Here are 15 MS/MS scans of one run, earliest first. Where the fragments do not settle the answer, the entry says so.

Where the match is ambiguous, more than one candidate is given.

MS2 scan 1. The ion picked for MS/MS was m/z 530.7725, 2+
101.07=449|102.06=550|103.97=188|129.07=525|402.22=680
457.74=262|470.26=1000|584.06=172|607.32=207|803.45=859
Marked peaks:
m/z 470.26: y4
m/z 607.32: y5
m/z 803.45: y7
m/z 402.22: y7^2
m/z 129.07: b2
m/z 457.74: y8-18^2
m/z 101.07: a2
m/z 102.06: Imm-E
Rank 1: GAEPVHPPEK
Posterior probability: 90%
Chemical formula: C47H73N13O15 | Cleavages seen: 4 of 9 | Organism: Eubacterium maltosivorans | Residues the ladder does not order: G1-A2, P4-V5, P7-K10

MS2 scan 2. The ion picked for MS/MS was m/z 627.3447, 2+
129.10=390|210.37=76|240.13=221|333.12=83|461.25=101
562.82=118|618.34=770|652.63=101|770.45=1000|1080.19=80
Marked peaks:
m/z 461.25: y4
m/z 770.45: y7
m/z 562.82: y10^2
m/z 618.34: prec-18^2
Rank 1: EPEKPLVTGQR
Posterior probability: 90%
Chemical formula: C54H92N16O18 | Cleavages seen: 3 of 10 | Organism: Eubacterium maltosivorans | Residues the ladder does not order: P2-K4, P5-V7, T8-R11

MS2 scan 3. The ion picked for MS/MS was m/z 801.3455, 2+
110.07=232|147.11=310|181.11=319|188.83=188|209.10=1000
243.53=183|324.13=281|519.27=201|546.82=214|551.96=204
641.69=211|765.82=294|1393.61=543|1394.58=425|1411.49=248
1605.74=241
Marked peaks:
m/z 147.11: y1
m/z 519.27: y5
m/z 1393.61: y13
m/z 765.82: y14^2
m/z 209.10: b2
m/z 324.13: b3
m/z 181.11: a2
m/z 110.07: Imm-H
Rank 1: AHDENNECGIGDTVK
Posterior probability: 90%
Chemical formula: C63H100N20O27S | Cleavages seen: 5 of 14 | Organism: Eubacterium maltosivorans | Residues the ladder does not order: E4-I10, G11-V14

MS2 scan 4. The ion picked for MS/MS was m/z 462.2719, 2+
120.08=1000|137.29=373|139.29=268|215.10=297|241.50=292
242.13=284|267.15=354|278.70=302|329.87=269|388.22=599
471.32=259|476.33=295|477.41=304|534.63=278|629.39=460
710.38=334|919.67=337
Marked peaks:
m/z 388.22: y4
m/z 629.39: y6
m/z 267.15: a2
m/z 120.08: Imm-F
Rank 1: FFLKPGSK
Posterior probability: 90%
Chemical formula: C46H70N10O10 | Cleavages seen: 2 of 7 | Organism: Eubacterium maltosivorans | Residues the ladder does not order: L3-K4, P5-K8

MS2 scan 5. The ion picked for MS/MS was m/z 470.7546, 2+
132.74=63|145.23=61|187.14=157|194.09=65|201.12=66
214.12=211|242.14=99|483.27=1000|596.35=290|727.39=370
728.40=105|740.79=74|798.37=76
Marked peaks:
m/z 483.27: y4
m/z 242.14: y4^2
m/z 596.35: y5
m/z 727.39: y6
m/z 214.12: b3
Rank 1: GGVMLPNPR
Posterior probability: 90%
Chemical formula: C40H69N13O11S | Cleavages seen: 3 of 8 | Organism: Eubacterium maltosivorans | Residues the ladder does not order: G1-V3, P6-R9

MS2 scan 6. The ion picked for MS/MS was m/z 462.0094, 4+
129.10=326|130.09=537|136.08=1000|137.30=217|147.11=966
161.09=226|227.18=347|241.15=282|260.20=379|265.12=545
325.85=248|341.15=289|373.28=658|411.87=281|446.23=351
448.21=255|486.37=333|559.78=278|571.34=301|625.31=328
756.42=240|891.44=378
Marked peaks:
m/z 147.11: y1
m/z 260.20: y2
m/z 373.28: y3
m/z 486.37: y4
m/z 891.44: b7
m/z 446.23: b7^2
m/z 129.10: y1-18
m/z 130.09: y1-17
m/z 265.12: a2
m/z 227.18: int. LL
m/z 341.15: int. PEN
m/z 136.08: Imm-Y
Rank 1: YEKDKNLPENQLLIK
Posterior probability: 90%
Chemical formula: C83H137N21O26 | Cleavages seen: 5 of 14 | Organism: Eubacterium maltosivorans | Residues the ladder does not order: Y1-L7, P8-Q11

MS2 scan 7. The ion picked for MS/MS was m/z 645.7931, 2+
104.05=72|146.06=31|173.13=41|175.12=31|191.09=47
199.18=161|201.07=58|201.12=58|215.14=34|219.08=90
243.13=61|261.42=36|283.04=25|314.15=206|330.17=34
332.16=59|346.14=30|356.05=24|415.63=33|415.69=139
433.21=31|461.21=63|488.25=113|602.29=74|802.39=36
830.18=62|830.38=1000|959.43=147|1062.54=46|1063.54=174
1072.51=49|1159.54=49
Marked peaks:
m/z 175.12: y1
m/z 488.25: y4
m/z 602.29: y5
m/z 830.38: y7
m/z 415.69: y7^2
m/z 959.43: y8
m/z 1072.51: y9
m/z 1159.54: y10
m/z 219.08: b2
m/z 332.16: b3
m/z 461.21: b4
m/z 201.07: b2-18
m/z 314.15: b3-18
m/z 191.09: a2
m/z 433.21: a4
m/z 173.13: int. SL-28
m/z 201.12: int. SL
m/z 243.13: int. LE
m/z 330.17: int. SLE
m/z 104.05: Imm-M
Rank 1: MSLEPMNPSER
Posterior probability: 99%
Chemical formula: C52H87N15O19S2 | Cleavages seen: 7 of 10 | Organism: Eubacterium maltosivorans | Residues the ladder does not order: P5-M6, P8-E10

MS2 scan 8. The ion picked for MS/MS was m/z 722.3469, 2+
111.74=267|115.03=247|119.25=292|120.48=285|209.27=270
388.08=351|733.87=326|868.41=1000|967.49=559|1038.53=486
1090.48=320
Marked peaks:
m/z 868.41: y7
m/z 967.49: y8
m/z 1038.53: y9
Rank 1: GNSFAVNESIYSR
Posterior probability: 90%
Chemical formula: C62H94N18O22 | Cleavages seen: 3 of 12 | Organism: Eubacterium maltosivorans | Residues the ladder does not order: G1-F4, N7-R13

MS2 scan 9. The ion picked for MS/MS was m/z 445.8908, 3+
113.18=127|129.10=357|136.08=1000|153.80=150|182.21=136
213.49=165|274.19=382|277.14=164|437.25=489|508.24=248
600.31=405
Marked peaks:
m/z 274.19: y2
m/z 437.25: y3
m/z 600.31: y4
m/z 508.24: b4
m/z 136.08: Imm-Y
Rank 1: TKYDLDYYVR
Posterior probability: 90%
Chemical formula: C62H90N14O19 | Cleavages seen: 4 of 9 | Organism: Eubacterium maltosivorans | Residues the ladder does not order: T1-D4, L5-D6, V9-R10

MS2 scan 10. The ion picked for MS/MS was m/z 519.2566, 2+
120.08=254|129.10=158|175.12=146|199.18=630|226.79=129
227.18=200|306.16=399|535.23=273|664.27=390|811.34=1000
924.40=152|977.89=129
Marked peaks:
m/z 175.12: y1
m/z 306.16: y2
m/z 535.23: y4
m/z 664.27: y5
m/z 811.34: y6
m/z 227.18: b2
m/z 199.18: a2
m/z 120.08: Imm-F
Rank 1: LLFENDMR
Posterior probability: 99%
Chemical formula: C45H72N12O14S | Cleavages seen: 5 of 7 | Organism: Eubacterium maltosivorans | Residues the ladder does not order: N5-D6

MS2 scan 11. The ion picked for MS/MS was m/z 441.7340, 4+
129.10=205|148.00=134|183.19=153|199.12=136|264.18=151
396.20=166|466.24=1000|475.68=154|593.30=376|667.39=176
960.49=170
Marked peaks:
m/z 960.49: y7
m/z 593.30: y9^2
m/z 466.24: b4
m/z 129.10: y1-18
Rank 1: RPPDLPQYMKDYIK
Posterior probability: 60%

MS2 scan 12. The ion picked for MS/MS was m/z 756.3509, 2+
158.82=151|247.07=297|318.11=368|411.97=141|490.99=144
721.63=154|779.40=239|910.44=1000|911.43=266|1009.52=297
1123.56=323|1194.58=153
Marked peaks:
m/z 779.40: y6
m/z 910.44: y7
m/z 1009.52: y8
m/z 1123.56: y9
m/z 1194.58: y10
m/z 247.07: b2
m/z 318.11: b3
Rank 1: MDAANVMNTEFLR
Posterior probability: 99%
Chemical formula: C63H102N18O21S2 | Cleavages seen: 6 of 12 | Organism: Eubacterium maltosivorans | Residues the ladder does not order: M1-D2, N8-R13

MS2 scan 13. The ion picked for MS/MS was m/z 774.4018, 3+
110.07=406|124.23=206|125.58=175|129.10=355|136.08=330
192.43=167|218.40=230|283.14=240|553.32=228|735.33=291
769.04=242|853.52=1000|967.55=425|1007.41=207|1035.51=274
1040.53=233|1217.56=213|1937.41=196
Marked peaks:
m/z 853.52: y8
m/z 967.55: y9
m/z 1007.41: b9
m/z 1217.56: b11
m/z 283.14: int. NPA
m/z 110.07: Imm-H
Rank 1: KMEDCSELAPLHNPANLIGIR
Posterior probability: 60%

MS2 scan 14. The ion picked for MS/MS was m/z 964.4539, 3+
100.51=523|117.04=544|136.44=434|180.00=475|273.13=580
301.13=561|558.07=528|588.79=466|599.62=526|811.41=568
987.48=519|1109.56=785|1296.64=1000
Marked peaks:
m/z 811.41: y6
m/z 1109.56: y9
m/z 987.48: y16^2
m/z 301.13: b2
m/z 273.13: a2
Rank 1: HYKDMQDMEFTVEKGQLYMLQTR
Posterior probability: 60%

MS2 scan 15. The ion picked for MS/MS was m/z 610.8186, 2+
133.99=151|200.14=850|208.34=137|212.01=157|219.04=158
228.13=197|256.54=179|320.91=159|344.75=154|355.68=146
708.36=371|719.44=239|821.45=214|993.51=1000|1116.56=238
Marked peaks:
m/z 708.36: y6
m/z 821.45: y7
m/z 993.51: y9
m/z 228.13: b2
m/z 200.14: a2
Rank 1: NIGDIGEFLSR
Posterior probability: 90%
Chemical formula: C53H85N15O18 | Cleavages seen: 3 of 10 | Organism: Eubacterium maltosivorans | Residues the ladder does not order: N1-I2, G3-D4, G6-R11

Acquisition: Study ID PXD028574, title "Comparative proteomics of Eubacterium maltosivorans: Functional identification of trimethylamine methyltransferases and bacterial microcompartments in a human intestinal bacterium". The sample originates from Eubacterium maltosivorans. The sample: material: cells; medium: basal medium with 2.5 g/L peptone and 2.5 g/L yeast extract; time: late exponential phase. Cleavage enzyme: trypsin. Which instrument and fragmentation? Orbitrap Exploris 480 and HCD.